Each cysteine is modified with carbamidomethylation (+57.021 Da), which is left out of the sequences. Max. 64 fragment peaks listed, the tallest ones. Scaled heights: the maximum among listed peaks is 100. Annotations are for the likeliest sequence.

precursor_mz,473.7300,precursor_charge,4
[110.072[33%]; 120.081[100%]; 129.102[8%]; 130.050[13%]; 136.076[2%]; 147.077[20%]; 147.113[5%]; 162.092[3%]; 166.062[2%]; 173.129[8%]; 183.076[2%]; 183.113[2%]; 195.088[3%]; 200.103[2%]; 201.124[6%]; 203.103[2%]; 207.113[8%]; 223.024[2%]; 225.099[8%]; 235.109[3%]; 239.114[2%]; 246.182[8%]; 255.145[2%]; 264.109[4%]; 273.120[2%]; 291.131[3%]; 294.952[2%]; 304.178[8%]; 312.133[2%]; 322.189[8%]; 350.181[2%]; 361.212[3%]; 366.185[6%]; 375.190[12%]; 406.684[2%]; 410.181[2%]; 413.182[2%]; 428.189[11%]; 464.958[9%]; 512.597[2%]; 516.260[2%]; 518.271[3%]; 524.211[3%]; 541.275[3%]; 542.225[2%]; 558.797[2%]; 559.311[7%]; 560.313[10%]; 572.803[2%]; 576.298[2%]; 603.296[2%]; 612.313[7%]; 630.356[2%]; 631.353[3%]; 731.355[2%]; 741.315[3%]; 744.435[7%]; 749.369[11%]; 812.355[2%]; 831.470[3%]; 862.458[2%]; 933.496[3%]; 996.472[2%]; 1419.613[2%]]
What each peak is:
- y1 +Q, 147.08
- y3 +GS, 291.13
- y4 +H, 428.19
- y5 +L, 541.28
- y6 +A, 612.31
- y7 +H, 749.37
- y7^2, 375.19
- y8 +I, 862.46
- y9 +A, 933.50
- b2 +FS, 235.11
- y1-17, 130.05
- y3-18, 273.12
- y4-18, 410.18
- y7-18, 731.36
- y7-18^2, 366.19
- a2, 207.11
- int. HG, 195.09
- int. AQ, 200.10
- int. SH, 225.10
- int. HT, 239.11
- int. SSH, 312.13
- int. AIH, 322.19
- int. SSHT, 413.18
- immonium H, 110.07
- immonium F, 120.08
Shortlist:
1. FSSHTEAQAAIHALHGSQ: very strong, 99%
Elemental formula: C81H122N26O27 | Explained intensity: 65% | Backbone bonds with an ion: 9 of 17 | Source protein: CUGBP Elav-like family member 5 (CELF5, Q8N6W0) | Residues: 181-198 | Species: Homo sapiens | Precursor neutral mass: 1890.891 Da | Residues whose order the peaks leave open: F1-S2, S3-A9, G16-S17

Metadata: Organism: Homo sapiens. The fragmentation method was HCD.